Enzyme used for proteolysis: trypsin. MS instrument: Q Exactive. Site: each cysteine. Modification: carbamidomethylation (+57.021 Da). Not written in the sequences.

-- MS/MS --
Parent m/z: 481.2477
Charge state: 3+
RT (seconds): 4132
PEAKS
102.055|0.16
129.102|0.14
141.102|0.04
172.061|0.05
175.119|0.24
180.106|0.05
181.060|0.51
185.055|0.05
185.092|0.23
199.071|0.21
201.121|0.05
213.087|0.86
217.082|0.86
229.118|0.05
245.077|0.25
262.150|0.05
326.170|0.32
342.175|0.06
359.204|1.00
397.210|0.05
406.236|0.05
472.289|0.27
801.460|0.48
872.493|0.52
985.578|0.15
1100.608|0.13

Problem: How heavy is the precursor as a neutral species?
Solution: A neutral mass of 1440.721 Da follows from (m/z − 1.00728) × 3.

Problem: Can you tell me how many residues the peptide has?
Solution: Length: 12 residues.

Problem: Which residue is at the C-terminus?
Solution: It is arginine (R).

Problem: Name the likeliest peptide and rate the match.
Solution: DEPDIASK[GG]IPSR (confidence 0.99)

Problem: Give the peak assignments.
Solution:
| m/z | ion |
|---|---|
| 102.055 | imm(E) |
| 175.119 | y1 |
| 180.106 | y3(2+) |
| 185.092 | int(PS) |
| 201.121 | int(DI-CO) |
| 213.087 | int(PD) |
| 217.082 | a2 |
| 229.118 | int(DI) |
| 245.077 | b2 |
| 262.150 | y2 |
| 326.170 | int(PDI) |
| 342.175 | y3-NH3 |
| 359.204 | y3 |
| 397.210 | int(PDIA) |
| 472.289 | y4 |
| 801.460 | y6 |
| 872.493 | y7 |
| 985.578 | y8 |
| 1100.608 | y9 |

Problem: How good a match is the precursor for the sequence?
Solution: The m/z should be 481.2476 in theory, so the error is +0.3 ppm.

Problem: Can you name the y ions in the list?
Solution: y1, y2, y3, y4, y6, y7, y8 and y9.